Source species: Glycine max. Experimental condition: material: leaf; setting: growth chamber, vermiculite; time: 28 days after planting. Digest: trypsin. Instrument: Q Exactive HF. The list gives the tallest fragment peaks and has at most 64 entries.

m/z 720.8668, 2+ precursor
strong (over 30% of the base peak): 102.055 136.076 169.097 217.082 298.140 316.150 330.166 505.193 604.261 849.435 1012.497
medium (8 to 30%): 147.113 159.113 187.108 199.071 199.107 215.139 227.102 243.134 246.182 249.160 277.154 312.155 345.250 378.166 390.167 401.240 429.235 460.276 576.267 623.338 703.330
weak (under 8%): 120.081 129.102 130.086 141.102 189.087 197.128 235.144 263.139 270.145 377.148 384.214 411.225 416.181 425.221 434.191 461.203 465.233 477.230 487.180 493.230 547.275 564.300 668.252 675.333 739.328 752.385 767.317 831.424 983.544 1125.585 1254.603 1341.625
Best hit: VSELYPEYDVVK (99%)
Formula: C67H101N13O22 | Mass error: +0.4 ppm | Bond coverage: 10 of 11 | Precursor neutral mass: 1439.719 Da | Residues the ladder does not order: V1-S2
Identified fragments:
147.113,y(1) +K
246.182,y(2) +V
345.250,y(3) +V
460.276,y(4) +D
623.338,y(5) +Y
752.385,y(6) +E
849.435,y(7) +P
425.221,y(7)²⁺
1012.497,y(8) +Y
1125.585,y(9) +L
187.108,b(2) +VS
316.150,b(3) +E
429.235,b(4) +L
129.102,y(1)-H2O
130.086,y(1)-NH3
831.424,y(7)-H2O
169.097,b(2)-H2O
298.140,b(3)-H2O
411.225,b(4)-H2O
159.113,a(2)
401.240,a(4)
189.087,int(SE-CO)
199.071,int(SE-H2O)
199.107,int(PE-CO)
215.139,int(EL-CO)
217.082,int(SE)
227.102,int(PE)
243.134,int(EL)
249.160,int(LY-CO)
277.154,int(LY)
312.155,int(SEL-H2O)
330.166,int(SEL)
378.166,int(YDV)
390.167,int(YPE)
493.230,int(SELY)
505.193,int(PEYD)
604.261,int(PEYDV)
703.330,int(PEYDVV)
102.055,immonium E
136.076,immonium Y